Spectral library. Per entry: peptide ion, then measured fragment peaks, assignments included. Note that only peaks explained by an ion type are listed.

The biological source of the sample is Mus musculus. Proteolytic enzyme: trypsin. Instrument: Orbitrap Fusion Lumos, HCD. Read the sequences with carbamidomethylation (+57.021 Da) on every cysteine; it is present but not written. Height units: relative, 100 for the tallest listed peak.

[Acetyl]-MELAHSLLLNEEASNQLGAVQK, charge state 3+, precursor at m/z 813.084
129.101	15	y1-H2O+
147.113	21	y1+
174.057	15	b1+
228.133	35	internal GAV
257.162	21	y2-H2O+
258.144	25	y2-NH3+
275.171	24	y2+
303.099	19	b2+
374.238	27	y3+
502.298	68	y5+
615.377	26	y6+
624.283	21	b5+
628.325	25	y12-H2O++
693.316	16	b6-H2O+
711.319	25	b6+
742.371	55	y14-NH3++
806.389	42	b7-H2O+
824.396	60	b7+
937.482	100	b8+
944.506	47	y9+
1015.560	38	y10+
1050.567	49	b9+
1273.644	17	y12+
1293.674	14	b11+
Reliability: 99%